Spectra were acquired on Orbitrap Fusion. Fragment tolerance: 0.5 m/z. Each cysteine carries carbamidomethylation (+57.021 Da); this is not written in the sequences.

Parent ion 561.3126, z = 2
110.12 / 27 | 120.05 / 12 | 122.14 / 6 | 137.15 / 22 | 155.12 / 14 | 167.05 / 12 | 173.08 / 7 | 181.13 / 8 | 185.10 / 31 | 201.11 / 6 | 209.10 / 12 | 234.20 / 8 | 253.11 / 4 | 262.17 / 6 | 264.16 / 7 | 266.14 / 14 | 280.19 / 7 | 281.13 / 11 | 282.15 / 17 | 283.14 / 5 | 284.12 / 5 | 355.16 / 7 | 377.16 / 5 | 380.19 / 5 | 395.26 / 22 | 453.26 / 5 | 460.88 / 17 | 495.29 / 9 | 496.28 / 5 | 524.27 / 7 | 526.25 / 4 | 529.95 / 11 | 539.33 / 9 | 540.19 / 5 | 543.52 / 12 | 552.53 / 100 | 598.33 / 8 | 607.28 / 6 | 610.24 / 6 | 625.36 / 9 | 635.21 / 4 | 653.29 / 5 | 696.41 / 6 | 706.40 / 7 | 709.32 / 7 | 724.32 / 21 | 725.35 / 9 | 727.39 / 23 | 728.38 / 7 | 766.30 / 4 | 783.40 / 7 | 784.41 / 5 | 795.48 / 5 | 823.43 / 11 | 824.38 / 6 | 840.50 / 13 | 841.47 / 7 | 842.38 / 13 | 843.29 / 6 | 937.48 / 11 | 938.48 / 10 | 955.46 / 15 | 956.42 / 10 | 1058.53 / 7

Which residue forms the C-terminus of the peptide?
Residue: arginine (R).

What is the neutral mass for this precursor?
That works out to 1120.611 Da: (m/z − 1.00728) × 2.

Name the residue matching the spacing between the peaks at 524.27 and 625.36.
The distance between the peaks is 101.09, which fits the residue mass of threonine (T), 101.05.

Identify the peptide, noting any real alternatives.
R[Label:13C(6)15N(4)]LDETVVNR[Label:13C(6)15N(4)] - near certain

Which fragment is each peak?
185.10: y1, 598.33: y5, 727.39: y6, 842.38: y7, 955.46: y8, 280.19: b2, 395.26: b3, 524.27: b4, 625.36: b5, 724.32: b6, 823.43: b7, 937.48: b8, 167.05: y1-18, 281.13: y2-18, 282.15: y2-17, 380.19: y3-18, 709.32: y6-18, 262.17: b2-18, 377.16: b3-18, 607.28: b5-18, 706.40: b6-18, 696.41: a6, 795.48: a7, 552.53: parent-18^2, 725.35: b6+i, 728.38: y6+i, 843.29: y7+i, 956.42: y8+i

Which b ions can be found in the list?
b2, b3, b4, b5, b6, b7 and b8.

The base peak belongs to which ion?
The identity of the m/z 552.53 peak is parent-18^2: the whole peptide after loss of water.

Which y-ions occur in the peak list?
y1, y5, y6, y7 and y8.

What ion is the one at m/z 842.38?
The identity of the m/z 842.38 peak is y7: the last 7 residues (DETVVNR), charge 1+.